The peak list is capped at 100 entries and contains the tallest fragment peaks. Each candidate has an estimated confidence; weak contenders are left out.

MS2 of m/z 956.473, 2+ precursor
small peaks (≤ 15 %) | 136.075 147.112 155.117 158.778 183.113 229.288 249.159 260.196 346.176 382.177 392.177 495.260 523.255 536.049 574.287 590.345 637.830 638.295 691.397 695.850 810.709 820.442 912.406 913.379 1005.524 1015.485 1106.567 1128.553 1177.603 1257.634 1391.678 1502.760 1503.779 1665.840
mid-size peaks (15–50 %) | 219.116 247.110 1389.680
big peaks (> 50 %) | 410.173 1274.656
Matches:
- M[Oxidation]VYIDPATGQETGSSVIK: 99%
PTMs: oxidation on M1
Chemical formula: C82H134N20O30S
Matched intensity: 89%
Bond coverage: 12 of 17
Neutral mass: 1910.931 Da
Marked peaks:
- 147.112: y1
- 260.196: y2
- 590.345: y6
- 691.397: y7
- 820.442: y8
- 1005.524: y10
- 1106.567: y11
- 1177.603: y12
- 1274.656: y13
- 637.830: y13^2
- 1389.680: y14
- 1502.760: y15
- 1665.840: y16
- 247.110: b2
- 410.173: b3
- 523.255: b4
- 1257.634: y13-NH3
- 183.113: b2-CH4SO
- 346.176: b3-CH4SO
- 574.287: b5-CH4SO
- 219.116: a2
- 382.177: a3
- 495.260: a4
- 136.075: imm Y

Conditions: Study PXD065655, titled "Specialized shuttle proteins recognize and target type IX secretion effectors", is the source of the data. The material is from Flavobacterium johnsoniae. The sample: strain: CJ1827 (streptomycin-resistant derivative of ATCC 17061); material: cell lysate; medium: Casitone Yeast Extract (CYE); extract: anti-GFP co-immunoprecipitation after DSSO cross-linking. Digest: trypsin. Which instrument? Q Exactive Plus. The software merged each recognised isotope cluster into one peak at charge 1.